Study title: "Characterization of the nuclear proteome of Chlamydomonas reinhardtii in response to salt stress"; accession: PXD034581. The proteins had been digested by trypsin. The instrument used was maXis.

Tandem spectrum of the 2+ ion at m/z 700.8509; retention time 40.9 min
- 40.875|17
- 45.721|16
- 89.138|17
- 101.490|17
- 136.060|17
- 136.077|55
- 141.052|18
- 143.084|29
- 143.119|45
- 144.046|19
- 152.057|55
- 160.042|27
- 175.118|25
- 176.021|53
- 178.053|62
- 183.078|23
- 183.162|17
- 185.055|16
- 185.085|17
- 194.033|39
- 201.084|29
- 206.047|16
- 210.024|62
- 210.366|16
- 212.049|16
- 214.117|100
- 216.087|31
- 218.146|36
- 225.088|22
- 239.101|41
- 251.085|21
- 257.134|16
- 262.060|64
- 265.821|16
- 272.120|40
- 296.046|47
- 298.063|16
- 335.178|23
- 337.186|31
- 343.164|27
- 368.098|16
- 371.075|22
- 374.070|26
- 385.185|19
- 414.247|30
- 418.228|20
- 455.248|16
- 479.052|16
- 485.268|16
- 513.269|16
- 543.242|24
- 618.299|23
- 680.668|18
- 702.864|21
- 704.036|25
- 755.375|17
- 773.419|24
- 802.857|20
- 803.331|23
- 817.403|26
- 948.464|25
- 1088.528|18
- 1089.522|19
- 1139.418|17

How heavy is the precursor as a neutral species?
First m/z − 1.00728, then × 2: 1399.687 Da.

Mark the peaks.
- 143.084: b2
- 214.117: b3
- 218.146: y2
- 418.228: y4
- 485.268: a6
- 513.269: b6
- 618.299: y6
- 817.403: y8
- 1088.528: y11
- 1089.522: y11 isotope

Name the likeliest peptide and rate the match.
- AAAVAEAQAAEAEAK: high, 99%